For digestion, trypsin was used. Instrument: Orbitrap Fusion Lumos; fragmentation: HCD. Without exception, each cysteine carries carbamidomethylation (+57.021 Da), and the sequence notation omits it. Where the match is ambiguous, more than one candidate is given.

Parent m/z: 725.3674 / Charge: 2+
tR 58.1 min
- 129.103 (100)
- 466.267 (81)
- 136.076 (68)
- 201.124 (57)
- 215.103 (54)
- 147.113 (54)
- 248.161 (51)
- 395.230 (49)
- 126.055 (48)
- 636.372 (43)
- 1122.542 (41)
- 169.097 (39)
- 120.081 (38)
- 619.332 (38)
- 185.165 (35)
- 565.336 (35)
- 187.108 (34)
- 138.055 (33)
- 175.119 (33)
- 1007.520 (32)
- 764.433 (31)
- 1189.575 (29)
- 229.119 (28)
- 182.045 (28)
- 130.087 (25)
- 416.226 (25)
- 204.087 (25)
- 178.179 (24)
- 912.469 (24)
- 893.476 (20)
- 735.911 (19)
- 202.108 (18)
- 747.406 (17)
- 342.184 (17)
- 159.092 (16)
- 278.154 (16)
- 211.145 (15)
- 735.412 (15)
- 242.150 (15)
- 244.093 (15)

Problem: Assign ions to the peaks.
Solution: y1 +K (147.11), y2 +T (248.16), y3 +F (395.23), y4 +A (466.27), y5 +V (565.34), y6 +A (636.37), y7 +Q (764.43), y8 +E (893.48), y9 +N (1007.52), y10 +D (1122.54), b2 +VD (215.10), y1-18 (129.10), y1-17 (130.09), y7-17 (747.41), a2 (187.11), int. DL-28 (201.12), int. DL (229.12), int. AVA (242.15), int. NE (244.09), Imm-F (120.08)

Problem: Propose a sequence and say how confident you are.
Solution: VDLDNEQAVAFTK, 99%

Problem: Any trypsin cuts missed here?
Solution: It has none.

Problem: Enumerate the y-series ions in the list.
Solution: y1, y2, y3, y4, y5, y6, y7, y8, y9 and y10.

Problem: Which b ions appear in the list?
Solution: b2.

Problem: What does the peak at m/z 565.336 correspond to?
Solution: m/z 565.336: y5, the last 5 residues (VAFTK), charge 1+.